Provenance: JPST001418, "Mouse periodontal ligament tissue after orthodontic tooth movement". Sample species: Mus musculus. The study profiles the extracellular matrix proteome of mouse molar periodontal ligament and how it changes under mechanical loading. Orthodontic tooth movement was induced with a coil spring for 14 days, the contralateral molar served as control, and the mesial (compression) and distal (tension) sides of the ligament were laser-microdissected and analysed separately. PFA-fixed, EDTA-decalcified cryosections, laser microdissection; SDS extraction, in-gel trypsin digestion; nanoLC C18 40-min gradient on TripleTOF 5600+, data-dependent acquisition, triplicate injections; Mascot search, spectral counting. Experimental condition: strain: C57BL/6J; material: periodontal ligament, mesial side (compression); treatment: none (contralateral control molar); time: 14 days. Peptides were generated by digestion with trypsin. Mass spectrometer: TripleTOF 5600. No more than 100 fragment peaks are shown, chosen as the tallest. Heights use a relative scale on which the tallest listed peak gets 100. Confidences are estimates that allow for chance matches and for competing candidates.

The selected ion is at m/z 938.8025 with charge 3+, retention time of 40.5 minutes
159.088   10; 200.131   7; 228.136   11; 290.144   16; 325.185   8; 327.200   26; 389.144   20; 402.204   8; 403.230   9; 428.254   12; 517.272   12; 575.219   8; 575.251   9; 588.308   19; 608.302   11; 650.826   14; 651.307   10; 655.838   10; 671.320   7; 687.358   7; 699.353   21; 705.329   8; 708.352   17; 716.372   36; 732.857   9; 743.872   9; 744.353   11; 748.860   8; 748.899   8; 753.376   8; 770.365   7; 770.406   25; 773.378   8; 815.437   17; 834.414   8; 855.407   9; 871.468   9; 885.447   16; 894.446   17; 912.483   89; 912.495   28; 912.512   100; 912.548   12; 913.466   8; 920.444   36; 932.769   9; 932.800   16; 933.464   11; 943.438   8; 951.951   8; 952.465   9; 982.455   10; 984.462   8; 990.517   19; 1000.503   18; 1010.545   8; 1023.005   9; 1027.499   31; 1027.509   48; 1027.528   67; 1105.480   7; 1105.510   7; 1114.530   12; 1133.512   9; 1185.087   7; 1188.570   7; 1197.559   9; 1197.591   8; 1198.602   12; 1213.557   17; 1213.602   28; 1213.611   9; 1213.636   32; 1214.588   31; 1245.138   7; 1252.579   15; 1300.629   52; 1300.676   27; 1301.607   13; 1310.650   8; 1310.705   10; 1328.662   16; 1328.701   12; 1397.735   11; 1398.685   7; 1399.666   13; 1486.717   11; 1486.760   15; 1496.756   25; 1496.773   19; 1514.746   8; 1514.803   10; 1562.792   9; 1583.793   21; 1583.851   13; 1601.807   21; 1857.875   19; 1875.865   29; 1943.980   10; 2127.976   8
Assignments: 1300.629 y11, 1027.509 y9, 716.372 y6, 1213.602 y10, 912.495 y8, 1300.676 a12, 327.200 b3, 1496.756 b14-H2O, 770.406 b7, 699.353 y6-NH3, 1583.793 b15-H2O, 1601.807 b15, 389.144 internal SWD, 588.308 y5, 1000.503 b9, 815.437 y7, 290.144 y2, 1328.662 b12, 932.800 precursor-H2O^3+, 650.826 y11^2+, 517.272 y4, 1114.530 b10, 428.254 b4, 228.136 b2, 1486.717 y13, 1943.980 y17, 1197.559 b11-H2O, 403.230 y3, 743.872 y13^2+, 871.468 b8, 1023.005 y18^2+, 1310.650 b12-H2O, 753.376 b7-NH3, 325.185 internal PVQ, 1514.746 b14, 1398.685 b13-NH3, 1185.087 y21-H2O^2+
Match: NLVTDQVTENTLSVSWDPVQANIDR (0.99)
Chemical formula: C120H192N34O44
Precursor error: +0.9 ppm
Cleavages seen: 18 of 24
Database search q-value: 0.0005
From protein: Tenascin-N (Tnn, Q80Z71)
Organism: Mus musculus
Precursor neutral mass: 2813.386 Da
Residues whose order the peaks leave open: N1-L2, D5-V7, T11-L12, S13-V14, D24-R25